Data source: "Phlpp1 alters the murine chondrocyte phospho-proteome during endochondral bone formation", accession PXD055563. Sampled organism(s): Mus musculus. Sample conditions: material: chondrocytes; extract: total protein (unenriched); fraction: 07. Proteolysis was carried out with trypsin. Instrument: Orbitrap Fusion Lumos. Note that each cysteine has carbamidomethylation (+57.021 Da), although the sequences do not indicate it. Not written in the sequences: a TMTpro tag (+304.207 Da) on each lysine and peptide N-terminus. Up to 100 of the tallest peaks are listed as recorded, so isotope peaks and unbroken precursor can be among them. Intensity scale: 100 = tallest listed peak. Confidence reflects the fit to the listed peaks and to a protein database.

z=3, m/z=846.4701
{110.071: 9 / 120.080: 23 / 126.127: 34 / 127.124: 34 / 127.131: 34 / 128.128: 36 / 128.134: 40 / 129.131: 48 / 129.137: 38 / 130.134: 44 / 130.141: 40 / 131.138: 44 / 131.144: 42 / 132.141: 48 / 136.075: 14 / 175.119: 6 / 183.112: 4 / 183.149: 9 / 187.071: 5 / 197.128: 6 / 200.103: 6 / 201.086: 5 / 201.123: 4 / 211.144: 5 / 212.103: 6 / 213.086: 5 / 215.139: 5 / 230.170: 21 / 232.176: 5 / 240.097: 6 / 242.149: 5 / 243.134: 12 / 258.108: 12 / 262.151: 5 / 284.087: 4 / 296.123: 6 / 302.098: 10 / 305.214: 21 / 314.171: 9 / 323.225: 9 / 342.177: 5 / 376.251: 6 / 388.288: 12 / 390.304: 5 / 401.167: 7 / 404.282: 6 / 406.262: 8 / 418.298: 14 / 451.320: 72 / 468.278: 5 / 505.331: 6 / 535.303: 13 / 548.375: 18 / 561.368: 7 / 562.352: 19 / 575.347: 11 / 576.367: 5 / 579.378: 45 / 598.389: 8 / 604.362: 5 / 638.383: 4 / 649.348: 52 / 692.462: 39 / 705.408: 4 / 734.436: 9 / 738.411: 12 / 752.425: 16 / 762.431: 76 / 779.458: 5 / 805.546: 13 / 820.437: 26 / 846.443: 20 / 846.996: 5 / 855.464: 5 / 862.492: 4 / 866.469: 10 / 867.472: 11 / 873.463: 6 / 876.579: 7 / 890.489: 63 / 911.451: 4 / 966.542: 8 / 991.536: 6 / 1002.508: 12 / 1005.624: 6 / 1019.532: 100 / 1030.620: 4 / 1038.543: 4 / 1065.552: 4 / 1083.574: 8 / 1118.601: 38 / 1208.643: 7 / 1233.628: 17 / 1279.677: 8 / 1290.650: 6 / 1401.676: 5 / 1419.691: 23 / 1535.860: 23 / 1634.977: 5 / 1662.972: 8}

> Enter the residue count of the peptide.
It has 17 residues.

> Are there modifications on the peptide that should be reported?
No, none.

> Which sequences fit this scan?
TENLQEVDGEIEALLQK
P(correct): 0.99
Other candidates: none

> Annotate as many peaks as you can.
126.127 tag reporter | 127.124 tag reporter | 127.131 tag reporter | 128.128 tag reporter | 128.134 tag reporter | 129.131 tag reporter | 129.137 tag reporter | 130.134 tag reporter | 130.141 tag reporter | 131.138 tag reporter | 131.144 tag reporter | 132.141 tag reporter | 187.071 int(GE) | 201.086 int(EA) | 215.139 int(EI-CO) | 240.097 int(QE-H2O) | 242.149 int(LQ) | 243.134 int(EI) | 258.108 int(QE) | 284.087 int(DGE-H2O) | 302.098 int(DGE) | 305.214 cleaved tag | 314.171 int(IEA) | 401.167 int(EVDG) | 406.262 b1 | 451.320 y1 | 535.303 b2 | 561.368 y2-H2O | 562.352 y2-NH3 | 579.378 y2 | 649.348 b3 | 692.462 y3 | 734.436 a4 | 762.431 b4 | 805.546 y4 | 862.492 a5 | 873.463 b5-NH3 | 876.579 y5 | 890.489 b5 | 991.536 a6 | 1002.508 b6-NH3 | 1005.624 y6 | 1019.532 b6 | 1118.601 b7 | 1233.628 b8 | 1290.650 b9 | 1401.676 b10-H2O | 1419.691 b10

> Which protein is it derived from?
Nuclear valosin-containing protein-like (Nvl, Q9DBY8), residues 231 to 247.

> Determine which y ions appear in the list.
y1, y2, y3, y4, y5 and y6.

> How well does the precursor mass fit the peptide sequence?
Since the calculated m/z is 846.4700, the error works out to +0.1 ppm.

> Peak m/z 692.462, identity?
The peak at m/z 692.462 is assigned to y3, which represents the last 3 residues (LQK), charge 1+.